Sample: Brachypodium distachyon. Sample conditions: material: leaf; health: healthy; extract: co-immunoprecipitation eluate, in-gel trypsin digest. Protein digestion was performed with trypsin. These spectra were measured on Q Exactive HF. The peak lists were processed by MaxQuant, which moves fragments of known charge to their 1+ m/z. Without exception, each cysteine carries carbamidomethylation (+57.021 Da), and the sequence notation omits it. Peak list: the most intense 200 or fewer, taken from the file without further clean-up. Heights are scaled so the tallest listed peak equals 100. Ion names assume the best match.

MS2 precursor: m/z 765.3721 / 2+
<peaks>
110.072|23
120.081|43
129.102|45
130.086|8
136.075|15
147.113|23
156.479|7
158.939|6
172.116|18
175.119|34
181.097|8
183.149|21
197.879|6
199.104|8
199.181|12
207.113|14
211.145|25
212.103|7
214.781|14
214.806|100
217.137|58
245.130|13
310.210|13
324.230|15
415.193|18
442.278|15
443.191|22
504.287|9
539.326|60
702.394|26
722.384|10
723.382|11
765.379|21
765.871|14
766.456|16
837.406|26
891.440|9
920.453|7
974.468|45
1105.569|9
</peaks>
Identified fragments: 110.072 (imm(H)), 120.081 (imm(F)), 175.119 (y1), 181.097 (a2), 443.191 (b4), 722.384 (y6), 837.406 (y7), 974.468 (y8)
Interpretation: [Gln->pyro-Glu]-QPSFLHDFAVTER
P(correct): 99%
PTMs: cyclisation to pyroglutamate on the N-terminus
Elemental formula: C70H100N18O21
Monoisotopic mass: 1528.7310 Da
Precursor error: -0.9 ppm
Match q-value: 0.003
From protein: Uncharacterized protein (LOC100845393, I1ICZ4)
Position in protein: 383-395
Observed mass: 1528.730 Da
Order taken from the database: Q1-F4, F8-E12